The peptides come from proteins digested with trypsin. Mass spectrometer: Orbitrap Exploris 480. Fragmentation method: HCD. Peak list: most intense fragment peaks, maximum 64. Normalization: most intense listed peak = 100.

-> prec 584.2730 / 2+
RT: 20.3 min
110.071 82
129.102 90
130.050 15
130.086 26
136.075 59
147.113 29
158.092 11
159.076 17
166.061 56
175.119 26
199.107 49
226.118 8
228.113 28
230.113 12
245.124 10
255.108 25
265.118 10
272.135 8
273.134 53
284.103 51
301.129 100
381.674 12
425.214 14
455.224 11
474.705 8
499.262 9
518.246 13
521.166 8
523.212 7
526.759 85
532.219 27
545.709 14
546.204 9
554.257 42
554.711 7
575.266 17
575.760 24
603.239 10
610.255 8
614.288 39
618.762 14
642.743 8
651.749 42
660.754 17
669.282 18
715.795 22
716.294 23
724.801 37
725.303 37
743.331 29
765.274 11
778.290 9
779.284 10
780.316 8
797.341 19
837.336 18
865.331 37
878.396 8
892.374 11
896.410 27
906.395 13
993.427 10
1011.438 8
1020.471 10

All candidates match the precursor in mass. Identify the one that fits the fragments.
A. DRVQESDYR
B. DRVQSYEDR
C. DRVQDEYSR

Answer: C, DRVQDEYSR. Ion matches (b and y): 8 for A, 9 for B and 13 for C.

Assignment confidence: 0.99
Annotated peaks: 136.075: Imm-Y | 158.092: y_1-NH3 | 175.119: y_1 | 245.124: y_2-NH3 | 255.108: b_2-NH3 | 272.135: b_2 | 425.214: y_3 | 499.262: b_4 | 518.246: y_8-NH3 2+ | 526.759: y_8 2+ | 554.257: y_4 | 575.266: p-H2O 2+ | 575.760: p-NH3 2+ | 614.288: b_5 | 669.282: y_5 | 743.331: b_6 | 780.316: y_6-NH3 | 797.341: y_6 | 878.396: y_7-H2O | 896.410: y_7 | 906.395: b_7 | 993.427: b_8